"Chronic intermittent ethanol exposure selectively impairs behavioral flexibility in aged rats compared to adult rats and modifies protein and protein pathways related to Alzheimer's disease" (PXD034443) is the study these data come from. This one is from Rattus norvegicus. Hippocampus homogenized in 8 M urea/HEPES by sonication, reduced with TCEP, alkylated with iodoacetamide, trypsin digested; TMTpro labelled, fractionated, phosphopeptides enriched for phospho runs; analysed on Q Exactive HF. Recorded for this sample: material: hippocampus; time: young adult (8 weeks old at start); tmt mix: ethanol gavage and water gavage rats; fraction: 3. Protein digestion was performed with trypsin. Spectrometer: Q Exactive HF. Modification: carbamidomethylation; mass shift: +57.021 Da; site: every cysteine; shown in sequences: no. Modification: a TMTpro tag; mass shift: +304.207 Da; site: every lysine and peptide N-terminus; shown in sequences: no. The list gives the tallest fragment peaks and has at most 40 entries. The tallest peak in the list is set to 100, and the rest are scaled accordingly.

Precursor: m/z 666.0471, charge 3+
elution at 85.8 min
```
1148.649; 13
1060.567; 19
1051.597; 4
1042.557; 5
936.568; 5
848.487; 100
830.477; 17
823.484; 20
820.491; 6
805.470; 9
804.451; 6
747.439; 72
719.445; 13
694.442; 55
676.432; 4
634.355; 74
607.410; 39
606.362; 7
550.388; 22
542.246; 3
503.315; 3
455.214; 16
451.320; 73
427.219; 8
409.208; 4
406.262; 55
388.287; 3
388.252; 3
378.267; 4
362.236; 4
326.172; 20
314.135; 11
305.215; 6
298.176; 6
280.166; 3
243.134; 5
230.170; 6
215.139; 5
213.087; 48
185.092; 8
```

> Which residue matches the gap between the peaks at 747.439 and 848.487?
A gap of 101.048 fits threonine (T), residue mass 101.048.

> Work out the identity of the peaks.
451.320 = y(1), 550.388 = y(2), 607.410 = y(3), 694.442 = y(4), 823.484 = y(5), 936.568 = y(6), 1051.597 = y(7), 1148.649 = y(8), 406.262 = b(1), 503.315 = b(2), 634.355 = b(3), 747.439 = b(4), 848.487 = b(5), 1060.567 = b(7), 676.432 = y(4)-H2O, 805.470 = y(5)-H2O, 830.477 = b(5)-H2O, 1042.557 = b(7)-H2O, 378.267 = a(1), 606.362 = a(3), 719.445 = a(4), 820.491 = a(5), 185.092 = int PD-CO, 213.087 = int PD, 215.139 = int IT, 243.134 = int LE, 314.135 = int TPD, 326.172 = int PDL, 427.219 = int ITPD, 455.214 = int PDLE, 542.246 = int PDLES, 305.215 = whole tag

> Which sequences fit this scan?
TPMITPDLESGVK
P(correct): 99%

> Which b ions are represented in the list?
b1, b2, b3, b4, b5 and b7.

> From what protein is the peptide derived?
Plexin-A4 (Plxna4, D3ZES7), residues 1637 to 1649 (not unique: other genes encoding it, 1).

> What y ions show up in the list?
y1, y2, y3, y4, y5, y6, y7 and y8.